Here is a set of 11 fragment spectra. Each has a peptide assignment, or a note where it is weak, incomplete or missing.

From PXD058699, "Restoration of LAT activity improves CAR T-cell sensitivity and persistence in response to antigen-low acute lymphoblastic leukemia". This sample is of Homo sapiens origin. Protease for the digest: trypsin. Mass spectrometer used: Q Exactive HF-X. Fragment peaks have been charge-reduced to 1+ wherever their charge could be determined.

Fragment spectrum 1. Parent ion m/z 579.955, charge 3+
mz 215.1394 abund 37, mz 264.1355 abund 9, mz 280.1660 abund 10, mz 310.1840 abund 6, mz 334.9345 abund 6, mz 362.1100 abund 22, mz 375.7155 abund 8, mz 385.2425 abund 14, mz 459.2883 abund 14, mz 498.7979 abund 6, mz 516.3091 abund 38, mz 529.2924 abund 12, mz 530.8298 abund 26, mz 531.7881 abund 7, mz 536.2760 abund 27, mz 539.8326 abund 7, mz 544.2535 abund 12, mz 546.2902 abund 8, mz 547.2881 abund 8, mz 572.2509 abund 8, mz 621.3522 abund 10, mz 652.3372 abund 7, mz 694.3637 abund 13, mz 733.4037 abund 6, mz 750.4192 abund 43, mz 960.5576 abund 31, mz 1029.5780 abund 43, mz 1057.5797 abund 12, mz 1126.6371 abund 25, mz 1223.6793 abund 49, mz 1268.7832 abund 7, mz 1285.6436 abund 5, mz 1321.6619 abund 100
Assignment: TLSDPPS(ph)PLPHGPPNK(+4) (80%); or TLS(ph)DPPSPLPHGPPNK(+4) (15%)
Taxon: Homo sapiens
Ion assignments, taking the likeliest candidate:
215.1394,b_2
362.1100,internal PPS(ph)
375.7155,y_7(2+)
459.2883,y_4
516.3091,y_5
572.2509,internal PPS(ph)PL
750.4192,y_7
960.5576,y_9
1029.5780,y_10-H3PO4
1126.6371,y_11-H3PO4
1223.6793,y_12-H3PO4
1321.6619,y_12

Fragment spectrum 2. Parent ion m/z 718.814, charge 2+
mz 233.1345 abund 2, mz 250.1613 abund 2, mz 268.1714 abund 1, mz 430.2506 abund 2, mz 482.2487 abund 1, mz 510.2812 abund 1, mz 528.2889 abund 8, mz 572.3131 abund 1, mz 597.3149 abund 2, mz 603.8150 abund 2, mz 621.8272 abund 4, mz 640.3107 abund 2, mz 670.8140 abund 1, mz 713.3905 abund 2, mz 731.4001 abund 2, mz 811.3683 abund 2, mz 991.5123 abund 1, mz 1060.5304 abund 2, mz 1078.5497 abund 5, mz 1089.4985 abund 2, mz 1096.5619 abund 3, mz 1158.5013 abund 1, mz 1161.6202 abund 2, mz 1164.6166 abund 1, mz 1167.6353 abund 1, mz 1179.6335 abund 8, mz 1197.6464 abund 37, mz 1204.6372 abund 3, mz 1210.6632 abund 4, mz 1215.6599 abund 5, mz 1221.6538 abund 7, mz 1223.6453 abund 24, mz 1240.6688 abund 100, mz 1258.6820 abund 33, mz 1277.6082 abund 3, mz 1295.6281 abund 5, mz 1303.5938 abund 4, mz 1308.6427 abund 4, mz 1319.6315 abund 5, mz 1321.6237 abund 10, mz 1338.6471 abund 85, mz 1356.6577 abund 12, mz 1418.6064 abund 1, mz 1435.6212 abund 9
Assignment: SR(+6)YS(ph)R(+6)S(ph)PYSR(+6) (80%); or SR(+6)Y(ph)SR(+6)S(ph)PYSR(+6) (5%)
Taxon: Homo sapiens
Ion assignments, taking the likeliest candidate:
233.1345,b_2-NH3
250.1613,b_2
268.1714,y_2
482.2487,b_4-H3PO4
510.2812,y_4-H2O
528.2889,y_4
597.3149,y_5-H3PO4
811.3683,b_6-H3PO4
1089.4985,y_8-H3PO4
1158.5013,b_9-H3PO4

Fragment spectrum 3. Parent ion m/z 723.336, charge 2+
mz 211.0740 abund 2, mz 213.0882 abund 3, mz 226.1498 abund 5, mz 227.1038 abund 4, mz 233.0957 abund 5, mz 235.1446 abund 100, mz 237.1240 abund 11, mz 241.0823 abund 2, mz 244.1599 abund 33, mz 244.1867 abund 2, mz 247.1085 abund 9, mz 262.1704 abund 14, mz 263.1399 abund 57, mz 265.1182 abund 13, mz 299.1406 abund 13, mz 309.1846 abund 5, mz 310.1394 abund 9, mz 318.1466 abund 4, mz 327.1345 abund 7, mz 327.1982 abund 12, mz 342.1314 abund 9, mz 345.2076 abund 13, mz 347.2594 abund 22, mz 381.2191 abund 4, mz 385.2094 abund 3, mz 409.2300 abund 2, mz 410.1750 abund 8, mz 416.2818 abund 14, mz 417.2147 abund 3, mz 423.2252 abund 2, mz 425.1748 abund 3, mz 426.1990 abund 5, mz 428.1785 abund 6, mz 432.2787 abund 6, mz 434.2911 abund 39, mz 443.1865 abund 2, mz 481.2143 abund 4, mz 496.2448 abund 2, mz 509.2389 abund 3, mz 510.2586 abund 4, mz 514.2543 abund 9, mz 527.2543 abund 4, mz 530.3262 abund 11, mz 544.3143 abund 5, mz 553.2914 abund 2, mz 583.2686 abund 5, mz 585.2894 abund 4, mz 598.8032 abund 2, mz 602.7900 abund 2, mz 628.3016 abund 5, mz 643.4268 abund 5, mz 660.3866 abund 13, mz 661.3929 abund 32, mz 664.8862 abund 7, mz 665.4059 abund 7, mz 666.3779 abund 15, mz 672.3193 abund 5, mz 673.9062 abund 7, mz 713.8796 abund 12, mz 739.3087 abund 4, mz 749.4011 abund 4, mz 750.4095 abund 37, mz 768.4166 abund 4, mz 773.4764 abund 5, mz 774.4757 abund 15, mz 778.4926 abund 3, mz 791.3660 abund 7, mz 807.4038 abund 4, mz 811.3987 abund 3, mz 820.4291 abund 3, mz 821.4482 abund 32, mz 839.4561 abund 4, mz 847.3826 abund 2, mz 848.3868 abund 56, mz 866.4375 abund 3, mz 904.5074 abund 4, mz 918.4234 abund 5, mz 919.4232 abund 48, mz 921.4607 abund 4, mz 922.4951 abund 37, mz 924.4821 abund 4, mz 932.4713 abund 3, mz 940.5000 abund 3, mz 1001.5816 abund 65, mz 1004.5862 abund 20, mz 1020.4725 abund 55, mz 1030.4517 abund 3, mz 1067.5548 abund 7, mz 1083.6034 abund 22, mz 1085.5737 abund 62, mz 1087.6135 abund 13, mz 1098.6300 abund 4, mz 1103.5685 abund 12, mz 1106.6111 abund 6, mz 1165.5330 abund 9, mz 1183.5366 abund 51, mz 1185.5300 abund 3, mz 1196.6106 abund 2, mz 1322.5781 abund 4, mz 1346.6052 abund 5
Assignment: VYYTAGYNS(ph)PVK(+4) (99%)
Modifications: phosphorylation on S9 and a SILAC label on K12
Explained intensity: 50%
Taxon: Homo sapiens
Ion assignments:
235.1446,a_2
237.1240,internal YT-CO
247.1085,internal YT-H2O
263.1399,b_2
265.1182,internal YT
299.1406,internal YY-CO
327.1345,internal YY
347.2594,y_3
416.2818,y_4-H3PO4
426.1990,b_3
496.2448,y_4-H2O
509.2389,b_4-H2O
514.2543,y_4
527.2543,b_4
530.3262,y_5-H3PO4
583.2686,y_10-H2O(2+)
628.3016,y_5
750.4095,y_7-H3PO4
791.3660,y_6
821.4482,y_8-H3PO4
848.3868,y_7
919.4232,y_8
922.4951,y_9-H3PO4
1020.4725,y_9
1165.5330,y_10-H2O
1183.5366,y_10
1346.6052,y_11

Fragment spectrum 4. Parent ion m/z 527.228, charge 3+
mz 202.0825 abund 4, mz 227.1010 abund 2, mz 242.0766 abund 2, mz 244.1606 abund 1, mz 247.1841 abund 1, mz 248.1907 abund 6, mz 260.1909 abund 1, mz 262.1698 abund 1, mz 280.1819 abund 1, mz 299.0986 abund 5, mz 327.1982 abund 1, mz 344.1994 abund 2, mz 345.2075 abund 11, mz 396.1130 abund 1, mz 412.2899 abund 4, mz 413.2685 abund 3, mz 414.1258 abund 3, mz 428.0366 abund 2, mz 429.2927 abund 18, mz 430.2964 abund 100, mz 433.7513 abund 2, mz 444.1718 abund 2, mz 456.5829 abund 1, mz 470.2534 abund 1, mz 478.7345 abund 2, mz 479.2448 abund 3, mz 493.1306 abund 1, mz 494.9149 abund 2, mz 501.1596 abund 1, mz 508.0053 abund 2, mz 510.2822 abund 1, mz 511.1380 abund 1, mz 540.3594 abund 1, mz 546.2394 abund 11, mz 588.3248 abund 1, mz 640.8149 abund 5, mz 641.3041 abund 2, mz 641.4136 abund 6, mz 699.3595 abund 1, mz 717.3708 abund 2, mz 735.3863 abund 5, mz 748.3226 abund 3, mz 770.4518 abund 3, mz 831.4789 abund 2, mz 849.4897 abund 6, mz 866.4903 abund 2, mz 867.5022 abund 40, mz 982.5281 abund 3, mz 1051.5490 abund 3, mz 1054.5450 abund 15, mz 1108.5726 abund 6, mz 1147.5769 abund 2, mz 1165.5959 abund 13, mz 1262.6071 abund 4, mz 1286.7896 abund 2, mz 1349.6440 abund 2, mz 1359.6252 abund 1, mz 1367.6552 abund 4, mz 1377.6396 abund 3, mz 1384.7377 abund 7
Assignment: NSDGGS(ph)DPETQK(+4)EK(+4) (99%)
Modifications: phosphorylation on S6, a SILAC label on K12 and a SILAC label on K14
Explained intensity: 31%
Taxon: Homo sapiens
Ion assignments:
202.0825,b_2
262.1698,y_2-H2O
280.1819,y_2
299.0986,b_3-H2O
414.1258,b_5-NH3
540.3594,y_4
640.8149,y_12-H3PO4(2+)
641.4136,y_5
717.3708,internal PETQK(+4)E
770.4518,y_6
849.4897,y_7-H2O
867.5022,y_7
982.5281,y_8
1051.5490,y_9-H3PO4
1108.5726,y_10-H3PO4
1165.5959,y_11-H3PO4
1367.6552,y_13-H3PO4

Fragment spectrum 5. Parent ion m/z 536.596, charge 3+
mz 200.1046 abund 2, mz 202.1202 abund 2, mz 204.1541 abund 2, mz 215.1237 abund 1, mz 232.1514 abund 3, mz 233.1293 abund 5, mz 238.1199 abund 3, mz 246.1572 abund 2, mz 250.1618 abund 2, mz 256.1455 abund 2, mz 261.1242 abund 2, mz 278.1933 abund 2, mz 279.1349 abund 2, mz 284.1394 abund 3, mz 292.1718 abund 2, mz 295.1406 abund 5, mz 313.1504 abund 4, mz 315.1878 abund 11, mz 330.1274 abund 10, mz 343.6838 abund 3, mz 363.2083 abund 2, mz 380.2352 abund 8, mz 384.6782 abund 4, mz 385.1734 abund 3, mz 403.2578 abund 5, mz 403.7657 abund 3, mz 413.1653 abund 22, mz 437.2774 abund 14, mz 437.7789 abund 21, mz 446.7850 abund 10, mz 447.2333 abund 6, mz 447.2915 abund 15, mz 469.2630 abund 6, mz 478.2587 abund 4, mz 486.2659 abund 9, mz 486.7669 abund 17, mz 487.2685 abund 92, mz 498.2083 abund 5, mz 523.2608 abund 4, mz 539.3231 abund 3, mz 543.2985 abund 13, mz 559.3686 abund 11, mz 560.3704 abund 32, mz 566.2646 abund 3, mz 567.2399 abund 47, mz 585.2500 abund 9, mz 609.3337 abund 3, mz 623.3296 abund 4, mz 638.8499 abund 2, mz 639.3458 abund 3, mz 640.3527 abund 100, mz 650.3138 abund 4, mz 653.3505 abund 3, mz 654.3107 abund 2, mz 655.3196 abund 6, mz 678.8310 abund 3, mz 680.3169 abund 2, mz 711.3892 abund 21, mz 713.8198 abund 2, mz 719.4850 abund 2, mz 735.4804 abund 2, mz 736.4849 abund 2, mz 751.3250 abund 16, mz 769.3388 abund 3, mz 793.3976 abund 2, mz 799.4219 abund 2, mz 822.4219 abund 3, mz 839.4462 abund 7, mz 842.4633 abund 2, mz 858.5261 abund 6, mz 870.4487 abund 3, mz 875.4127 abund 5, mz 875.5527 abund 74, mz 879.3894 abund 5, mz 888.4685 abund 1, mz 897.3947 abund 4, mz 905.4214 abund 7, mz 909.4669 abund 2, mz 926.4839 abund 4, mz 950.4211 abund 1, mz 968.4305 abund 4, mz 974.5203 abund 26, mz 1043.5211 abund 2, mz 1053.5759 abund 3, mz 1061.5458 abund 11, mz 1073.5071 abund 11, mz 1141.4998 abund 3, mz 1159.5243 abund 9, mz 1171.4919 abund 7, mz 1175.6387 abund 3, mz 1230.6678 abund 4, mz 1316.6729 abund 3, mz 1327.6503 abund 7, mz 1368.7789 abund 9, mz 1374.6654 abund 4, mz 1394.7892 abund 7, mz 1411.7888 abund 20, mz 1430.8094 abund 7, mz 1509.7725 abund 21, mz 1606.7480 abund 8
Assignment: R(+6)S(ph)PASPSQAPYAQR(+6) (95%)
Modifications: a heavy SILAC label on R1, phosphorylation on S2 and a heavy SILAC label on R14
Explained intensity: 42%
Taxon: Homo sapiens
Ion assignments:
200.1046,internal QA
232.1514,b_2-H3PO4
233.1293,internal PY-CO
261.1242,internal PY
292.1718,y_2-NH3
295.1406,internal PSQ-H2O
313.1504,internal PSQ
330.1274,b_2
363.2083,y_3-NH3
380.2352,y_3
385.1734,b_7(2+)
487.2685,b_5-H3PO4
543.2985,y_4
567.2399,b_5-H2O
585.2500,b_5
623.3296,y_5-NH3
640.3527,y_5
711.3892,y_6
751.3250,b_7-H2O
769.3388,b_7
799.4219,b_8-H3PO4
822.4219,y_7-NH3
839.4462,y_7
870.4487,b_9-H3PO4
879.3894,b_8-H2O
897.3947,b_8
926.4839,y_8
950.4211,b_9-H2O
968.4305,b_9

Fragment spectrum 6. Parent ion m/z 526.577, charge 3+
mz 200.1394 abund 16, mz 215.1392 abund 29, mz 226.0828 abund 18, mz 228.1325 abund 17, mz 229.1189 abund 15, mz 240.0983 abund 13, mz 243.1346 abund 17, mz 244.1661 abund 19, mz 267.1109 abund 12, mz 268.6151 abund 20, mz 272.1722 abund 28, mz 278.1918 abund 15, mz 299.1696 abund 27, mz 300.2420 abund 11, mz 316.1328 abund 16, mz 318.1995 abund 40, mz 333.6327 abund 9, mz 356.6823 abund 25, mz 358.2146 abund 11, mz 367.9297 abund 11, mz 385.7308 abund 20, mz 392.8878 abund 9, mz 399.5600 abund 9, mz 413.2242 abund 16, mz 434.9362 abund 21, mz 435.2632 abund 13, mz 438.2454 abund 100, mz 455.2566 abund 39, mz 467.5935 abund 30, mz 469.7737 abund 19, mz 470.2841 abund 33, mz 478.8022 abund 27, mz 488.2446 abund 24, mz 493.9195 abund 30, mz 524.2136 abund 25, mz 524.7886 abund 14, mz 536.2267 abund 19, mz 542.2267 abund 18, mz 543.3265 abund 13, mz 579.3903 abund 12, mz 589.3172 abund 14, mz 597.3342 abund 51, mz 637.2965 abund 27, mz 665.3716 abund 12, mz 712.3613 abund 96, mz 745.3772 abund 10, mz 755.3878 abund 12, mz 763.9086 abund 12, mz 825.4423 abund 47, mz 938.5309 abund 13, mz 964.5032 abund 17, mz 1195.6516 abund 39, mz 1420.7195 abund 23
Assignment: S(ph)SQEQLLDAAHHR(+6) (50%); or SS(ph)QEQLLDAAHHR(+6) (50%)
Taxon: Homo sapiens
Ion assignments, taking the likeliest candidate:
228.1325,y_3(2+)
299.1696,y_5(2+)
318.1995,y_2
356.6823,y_6(2+)
413.2242,y_7(2+)
455.2566,y_3
469.7737,y_8(2+)
493.9195,p-H3PO4(3+)
524.7886,y_9-H2O(2+)
542.2267,b_5-H3PO4
589.3172,y_10-H2O(2+)
597.3342,y_5
712.3613,y_6
825.4423,y_7
938.5309,y_8

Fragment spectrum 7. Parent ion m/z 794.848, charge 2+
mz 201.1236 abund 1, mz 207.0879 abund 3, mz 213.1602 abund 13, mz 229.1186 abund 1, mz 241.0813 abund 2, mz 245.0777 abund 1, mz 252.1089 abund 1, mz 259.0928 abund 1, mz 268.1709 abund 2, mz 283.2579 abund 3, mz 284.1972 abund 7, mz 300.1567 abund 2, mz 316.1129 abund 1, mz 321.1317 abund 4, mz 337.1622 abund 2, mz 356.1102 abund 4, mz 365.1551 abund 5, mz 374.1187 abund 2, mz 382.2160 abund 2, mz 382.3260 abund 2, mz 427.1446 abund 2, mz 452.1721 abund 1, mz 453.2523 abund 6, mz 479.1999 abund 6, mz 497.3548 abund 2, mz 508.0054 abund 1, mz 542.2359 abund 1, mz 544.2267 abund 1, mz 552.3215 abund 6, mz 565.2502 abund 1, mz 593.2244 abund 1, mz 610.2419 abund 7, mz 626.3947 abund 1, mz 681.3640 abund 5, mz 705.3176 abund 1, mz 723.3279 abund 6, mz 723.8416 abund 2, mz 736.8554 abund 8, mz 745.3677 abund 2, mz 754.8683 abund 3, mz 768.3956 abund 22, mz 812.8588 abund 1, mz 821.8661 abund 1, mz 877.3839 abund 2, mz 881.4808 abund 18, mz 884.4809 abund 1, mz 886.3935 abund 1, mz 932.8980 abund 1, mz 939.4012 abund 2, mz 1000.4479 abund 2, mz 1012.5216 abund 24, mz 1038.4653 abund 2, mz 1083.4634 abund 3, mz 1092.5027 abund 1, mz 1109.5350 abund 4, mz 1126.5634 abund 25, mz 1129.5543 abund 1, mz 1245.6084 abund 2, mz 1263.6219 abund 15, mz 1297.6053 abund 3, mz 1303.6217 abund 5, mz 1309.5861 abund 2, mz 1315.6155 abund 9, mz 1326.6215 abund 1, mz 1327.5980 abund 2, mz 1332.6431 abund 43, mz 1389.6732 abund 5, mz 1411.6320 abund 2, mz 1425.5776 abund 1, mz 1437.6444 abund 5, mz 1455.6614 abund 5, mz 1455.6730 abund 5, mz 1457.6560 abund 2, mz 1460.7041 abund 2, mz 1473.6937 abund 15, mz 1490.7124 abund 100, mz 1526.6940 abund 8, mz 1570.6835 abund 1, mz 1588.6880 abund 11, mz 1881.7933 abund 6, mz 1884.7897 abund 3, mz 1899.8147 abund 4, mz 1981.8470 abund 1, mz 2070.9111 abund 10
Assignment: T(ph)GSHNMLSEVANSR(+6) (65%); or TGS(ph)HNMLSEVANSR(+6) (35%)
Taxon: Homo sapiens
Ion assignments, taking the likeliest candidate:
201.1236,internal LS
229.1186,internal EV
252.1089,internal HN
268.1709,y_2
300.1567,internal EVA
365.1551,b_4-H3PO4
382.2160,y_3
453.2523,y_4
479.1999,b_5-H3PO4
552.3215,y_5
610.2419,b_6-H3PO4
681.3640,y_6
723.3279,b_7-H3PO4
768.3956,y_7
881.4808,y_8
939.4012,b_9-H3PO4
1012.5216,y_9
1038.4653,b_10-H3PO4
1109.5350,y_10-NH3
1126.5634,y_10
1245.6084,y_11-H2O
1263.6219,y_11
1332.6431,y_12-H2O
1389.6732,y_13-H2O
1588.6880,p

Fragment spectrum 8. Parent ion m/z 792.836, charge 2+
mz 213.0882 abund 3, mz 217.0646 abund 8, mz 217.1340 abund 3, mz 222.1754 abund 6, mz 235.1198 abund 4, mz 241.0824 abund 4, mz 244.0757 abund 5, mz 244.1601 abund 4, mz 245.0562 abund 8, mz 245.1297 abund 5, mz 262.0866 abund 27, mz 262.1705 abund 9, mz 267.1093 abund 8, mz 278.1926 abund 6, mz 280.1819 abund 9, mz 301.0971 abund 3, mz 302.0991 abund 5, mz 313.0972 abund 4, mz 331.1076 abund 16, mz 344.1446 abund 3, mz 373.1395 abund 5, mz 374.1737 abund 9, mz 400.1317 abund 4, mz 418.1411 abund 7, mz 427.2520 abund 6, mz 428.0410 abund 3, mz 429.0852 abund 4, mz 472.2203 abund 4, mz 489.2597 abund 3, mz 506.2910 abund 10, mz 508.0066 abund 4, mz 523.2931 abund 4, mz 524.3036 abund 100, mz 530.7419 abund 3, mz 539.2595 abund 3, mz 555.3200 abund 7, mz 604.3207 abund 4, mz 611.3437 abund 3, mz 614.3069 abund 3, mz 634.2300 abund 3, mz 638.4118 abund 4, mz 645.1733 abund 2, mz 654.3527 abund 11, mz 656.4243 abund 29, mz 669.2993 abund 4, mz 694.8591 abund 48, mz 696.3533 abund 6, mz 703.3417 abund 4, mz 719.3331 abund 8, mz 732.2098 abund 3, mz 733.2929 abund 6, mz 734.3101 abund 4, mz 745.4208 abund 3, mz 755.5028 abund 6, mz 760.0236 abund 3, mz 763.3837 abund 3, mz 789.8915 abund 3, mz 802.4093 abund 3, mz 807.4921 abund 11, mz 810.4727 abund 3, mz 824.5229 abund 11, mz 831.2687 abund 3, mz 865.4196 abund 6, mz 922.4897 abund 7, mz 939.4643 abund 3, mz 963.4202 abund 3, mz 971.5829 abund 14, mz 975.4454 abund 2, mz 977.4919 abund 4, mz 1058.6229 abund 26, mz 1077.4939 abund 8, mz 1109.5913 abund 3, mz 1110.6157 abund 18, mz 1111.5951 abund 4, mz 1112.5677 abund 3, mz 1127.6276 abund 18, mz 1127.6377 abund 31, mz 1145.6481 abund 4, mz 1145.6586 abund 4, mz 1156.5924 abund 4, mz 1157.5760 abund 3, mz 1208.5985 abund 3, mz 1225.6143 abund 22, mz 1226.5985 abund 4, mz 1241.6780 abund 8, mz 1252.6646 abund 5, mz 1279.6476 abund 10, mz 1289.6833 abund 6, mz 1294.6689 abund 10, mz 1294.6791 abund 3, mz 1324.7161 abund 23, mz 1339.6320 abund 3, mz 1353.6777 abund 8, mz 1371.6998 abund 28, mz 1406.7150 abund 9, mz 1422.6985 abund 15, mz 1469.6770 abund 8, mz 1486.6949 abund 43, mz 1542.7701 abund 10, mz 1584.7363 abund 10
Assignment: M(ox)NS(ph)SFS(ph)VK(+4)PFEK(+4) (99%)
Modifications: oxidation on M1, phosphorylation on S3, phosphorylation on S6, a SILAC label on K8 and a SILAC label on K12
Explained intensity: 35%
Taxon: Homo sapiens
Ion assignments:
244.0757,b_2-H2O
262.0866,b_2
262.1705,y_2-H2O
280.1819,y_2
331.1076,b_3-H3PO4
374.1737,internal PFE
418.1411,b_4-H3PO4
427.2520,y_3
429.0852,b_3
506.2910,y_4-H2O
524.3036,y_4
638.4118,y_5-H2O
645.1733,b_5-H2O
656.4243,y_5
732.2098,b_6-H3PO4
922.4897,y_7
971.5829,y_8-H3PO4
1058.6229,y_9-H3PO4
1156.5924,y_9
1225.6143,y_10-H3PO4

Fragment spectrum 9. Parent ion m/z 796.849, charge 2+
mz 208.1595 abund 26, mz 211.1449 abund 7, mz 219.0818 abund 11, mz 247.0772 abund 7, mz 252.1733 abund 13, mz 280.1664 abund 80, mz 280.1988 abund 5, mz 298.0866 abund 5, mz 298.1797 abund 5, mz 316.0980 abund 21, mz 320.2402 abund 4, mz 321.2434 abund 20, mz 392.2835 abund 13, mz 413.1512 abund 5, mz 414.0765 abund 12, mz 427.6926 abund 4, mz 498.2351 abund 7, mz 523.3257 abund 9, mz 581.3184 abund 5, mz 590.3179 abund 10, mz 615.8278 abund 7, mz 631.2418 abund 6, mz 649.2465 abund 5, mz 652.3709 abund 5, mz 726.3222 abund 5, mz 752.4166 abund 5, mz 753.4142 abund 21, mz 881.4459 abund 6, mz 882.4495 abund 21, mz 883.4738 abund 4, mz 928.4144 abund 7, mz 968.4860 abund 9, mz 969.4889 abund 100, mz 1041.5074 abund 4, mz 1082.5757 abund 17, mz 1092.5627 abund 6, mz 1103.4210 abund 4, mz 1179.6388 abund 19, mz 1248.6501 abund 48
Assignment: DMS(ph)PLSETEMALGK(+4) (99%)
Modifications: phosphorylation on S3 and a SILAC label on K14
Explained intensity: 82%
Taxon: Homo sapiens
Ion assignments:
208.1595,y_2
211.1449,internal PL
219.0818,a_2
247.0772,b_2
280.1664,internal PLS-H2O
298.1797,internal PLS
316.0980,b_3-H3PO4
321.2434,y_3
392.2835,y_4
413.1512,b_4-H3PO4
414.0765,b_3
523.3257,y_5
581.3184,y_11-H2O(2+)
590.3179,y_11(2+)
652.3709,y_6
753.4142,y_7
882.4495,y_8
969.4889,y_9
1082.5757,y_10
1103.4210,b_10-H3PO4
1179.6388,y_11
1248.6501,y_12-H3PO4

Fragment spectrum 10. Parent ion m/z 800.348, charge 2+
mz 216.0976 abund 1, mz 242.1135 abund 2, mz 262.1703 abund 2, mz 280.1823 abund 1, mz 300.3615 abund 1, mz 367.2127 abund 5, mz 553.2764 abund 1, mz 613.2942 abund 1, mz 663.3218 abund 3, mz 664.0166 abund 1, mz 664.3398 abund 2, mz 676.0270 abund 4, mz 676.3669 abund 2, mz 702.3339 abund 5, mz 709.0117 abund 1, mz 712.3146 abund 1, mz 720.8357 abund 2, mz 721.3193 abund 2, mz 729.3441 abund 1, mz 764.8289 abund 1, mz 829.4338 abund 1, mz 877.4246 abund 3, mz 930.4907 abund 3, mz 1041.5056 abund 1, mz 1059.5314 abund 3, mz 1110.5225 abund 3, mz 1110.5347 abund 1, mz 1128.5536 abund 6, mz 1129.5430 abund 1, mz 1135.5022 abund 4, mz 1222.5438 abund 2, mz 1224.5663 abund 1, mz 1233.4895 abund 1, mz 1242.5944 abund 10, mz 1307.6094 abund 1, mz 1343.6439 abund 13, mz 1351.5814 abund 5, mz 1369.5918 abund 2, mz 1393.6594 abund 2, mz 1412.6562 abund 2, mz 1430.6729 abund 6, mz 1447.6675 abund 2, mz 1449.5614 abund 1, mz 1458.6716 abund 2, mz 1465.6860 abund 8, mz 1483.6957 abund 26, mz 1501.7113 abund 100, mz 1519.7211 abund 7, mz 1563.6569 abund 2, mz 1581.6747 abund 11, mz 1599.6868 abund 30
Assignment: ASTNS(ph)ETNR(+6)GESEK(+4) (80%); or AST(ph)NSETNR(+6)GESEK(+4) (15%)
Taxon: Homo sapiens
Ion assignments, taking the likeliest candidate:
242.1135,b_3-H2O
262.1703,y_2-H2O
280.1823,y_2
367.2127,y_3
553.2764,y_5
712.3146,y_12-H2O(2+)
721.3193,y_12(2+)
764.8289,y_13(2+)
829.4338,y_7
930.4907,y_8
1059.5314,y_9
1128.5536,y_10-H3PO4
1135.5022,b_11-H3PO4
1222.5438,b_12-H3PO4
1233.4895,b_11
1242.5944,y_11-H3PO4
1343.6439,y_12-H3PO4
1351.5814,b_13-H3PO4
1430.6729,y_13-H3PO4
1449.5614,b_13
1599.6868,p

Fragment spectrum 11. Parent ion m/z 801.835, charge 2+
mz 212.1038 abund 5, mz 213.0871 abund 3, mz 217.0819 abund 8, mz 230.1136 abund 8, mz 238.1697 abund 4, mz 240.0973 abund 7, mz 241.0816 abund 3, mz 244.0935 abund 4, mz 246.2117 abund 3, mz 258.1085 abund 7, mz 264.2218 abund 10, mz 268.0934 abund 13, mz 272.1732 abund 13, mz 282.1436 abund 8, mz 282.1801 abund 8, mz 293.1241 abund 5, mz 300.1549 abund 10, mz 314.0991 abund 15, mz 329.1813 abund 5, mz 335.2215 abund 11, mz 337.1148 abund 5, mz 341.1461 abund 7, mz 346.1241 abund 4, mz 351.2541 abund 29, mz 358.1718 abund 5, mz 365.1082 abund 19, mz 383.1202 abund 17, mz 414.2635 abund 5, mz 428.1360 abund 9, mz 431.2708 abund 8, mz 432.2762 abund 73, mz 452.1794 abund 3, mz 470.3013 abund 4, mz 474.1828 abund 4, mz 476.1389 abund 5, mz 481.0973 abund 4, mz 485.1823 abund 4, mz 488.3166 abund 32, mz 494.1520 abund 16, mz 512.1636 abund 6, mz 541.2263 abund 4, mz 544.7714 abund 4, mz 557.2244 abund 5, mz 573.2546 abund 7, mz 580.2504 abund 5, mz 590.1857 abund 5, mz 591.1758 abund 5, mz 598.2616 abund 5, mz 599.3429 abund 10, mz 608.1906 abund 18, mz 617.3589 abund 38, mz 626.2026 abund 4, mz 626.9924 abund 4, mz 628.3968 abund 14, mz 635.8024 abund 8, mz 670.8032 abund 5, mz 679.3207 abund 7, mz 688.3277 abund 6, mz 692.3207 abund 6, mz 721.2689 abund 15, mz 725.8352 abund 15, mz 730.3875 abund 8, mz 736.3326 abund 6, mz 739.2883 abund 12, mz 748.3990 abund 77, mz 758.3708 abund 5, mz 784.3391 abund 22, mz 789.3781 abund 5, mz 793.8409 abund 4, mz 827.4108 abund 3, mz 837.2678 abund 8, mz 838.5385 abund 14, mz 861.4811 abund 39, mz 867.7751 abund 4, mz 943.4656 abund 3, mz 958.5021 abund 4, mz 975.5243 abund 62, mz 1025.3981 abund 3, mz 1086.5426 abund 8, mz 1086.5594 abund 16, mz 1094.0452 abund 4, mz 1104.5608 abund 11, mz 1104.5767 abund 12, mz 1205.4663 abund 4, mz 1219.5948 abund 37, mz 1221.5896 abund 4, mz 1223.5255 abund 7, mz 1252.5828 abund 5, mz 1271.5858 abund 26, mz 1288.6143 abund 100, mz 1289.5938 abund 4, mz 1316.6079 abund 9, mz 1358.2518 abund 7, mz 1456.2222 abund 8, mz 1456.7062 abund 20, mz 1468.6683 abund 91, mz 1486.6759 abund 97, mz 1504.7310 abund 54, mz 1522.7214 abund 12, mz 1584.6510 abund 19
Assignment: ESS(ph)DENLMEHSLK(+4) (85%); or ES(ph)SDENLMEHSLK(+4) (15%)
Modifications: phosphorylation on S3 and a SILAC label on K13
Explained intensity: 36%
Taxon: Homo sapiens
Ion assignments, taking the likeliest candidate:
217.0819,b_2
246.2117,y_2-H2O
264.2218,y_2
351.2541,y_3
470.3013,y_4-H2O
481.0973,b_4-H2O
485.1823,internal MEHS
488.3166,y_4
599.3429,y_5-H2O
617.3589,y_5
688.3277,y_12-H3PO4(2+)
730.3875,y_6-H2O
748.3990,y_6
837.2678,b_7-H2O
861.4811,y_7
958.5021,y_8-NH3
975.5243,y_8
1086.5594,y_9-H2O
1104.5608,y_9
1219.5948,y_10
1288.6143,y_11-H3PO4